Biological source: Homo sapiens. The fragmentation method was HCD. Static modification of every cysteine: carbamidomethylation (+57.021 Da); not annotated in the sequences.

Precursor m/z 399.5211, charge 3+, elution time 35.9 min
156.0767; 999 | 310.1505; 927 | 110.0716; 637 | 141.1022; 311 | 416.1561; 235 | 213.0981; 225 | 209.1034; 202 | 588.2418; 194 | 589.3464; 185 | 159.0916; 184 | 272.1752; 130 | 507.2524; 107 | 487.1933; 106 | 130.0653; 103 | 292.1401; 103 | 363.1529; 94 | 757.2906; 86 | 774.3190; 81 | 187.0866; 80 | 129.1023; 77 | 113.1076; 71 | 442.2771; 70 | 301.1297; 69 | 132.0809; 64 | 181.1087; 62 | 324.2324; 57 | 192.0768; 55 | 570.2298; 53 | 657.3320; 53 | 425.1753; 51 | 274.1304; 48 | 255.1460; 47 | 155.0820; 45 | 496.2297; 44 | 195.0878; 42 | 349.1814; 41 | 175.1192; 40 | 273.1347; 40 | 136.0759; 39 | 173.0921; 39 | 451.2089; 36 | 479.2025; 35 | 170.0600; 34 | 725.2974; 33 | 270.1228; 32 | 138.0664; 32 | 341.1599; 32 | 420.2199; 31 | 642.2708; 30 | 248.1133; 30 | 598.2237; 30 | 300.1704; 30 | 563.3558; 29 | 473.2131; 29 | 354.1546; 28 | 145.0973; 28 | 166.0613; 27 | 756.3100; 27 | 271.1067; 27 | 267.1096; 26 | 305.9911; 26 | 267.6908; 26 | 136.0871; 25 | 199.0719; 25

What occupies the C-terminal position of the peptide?
H = histidine.

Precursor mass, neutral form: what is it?
With 1.00728 as the proton mass, (m/z − 1.00728) × 3 = 1195.541 Da.

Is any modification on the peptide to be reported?
No modification to report.

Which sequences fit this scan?
- IWTAHYDPGH - firm, 99%

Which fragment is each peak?
110.0716 immonium H, 136.0759 immonium Y, 138.0664 y1-H2O, 145.0973 int. TA-CO, 155.0820 int. PG, 156.0767 y1, 159.0916 immonium W, 173.0921 int. TA, 181.1087 int. AH-CO, 195.0878 y2-H2O, 209.1034 int. AH, 213.0981 y2, 272.1752 a2, 273.1347 int. HY-CO, 292.1401 y3-H2O, 300.1704 b2, 301.1297 int. HY, 310.1505 y3, 363.1529 y6++, 416.1561 int. HYD, 425.1753 y4, 473.2131 int. TAHY, 487.1933 int. AHYD, 496.2297 int. WTAH, 570.2298 y5-H2O, 588.2418 y5, 725.2974 y6

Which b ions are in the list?
b2.

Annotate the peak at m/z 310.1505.
The peak at m/z 310.1505 is assigned to y3, which represents the last 3 residues (PGH), charge 1+.

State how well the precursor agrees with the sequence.
With a calculated m/z of 399.5210, the error comes to +0.3 ppm.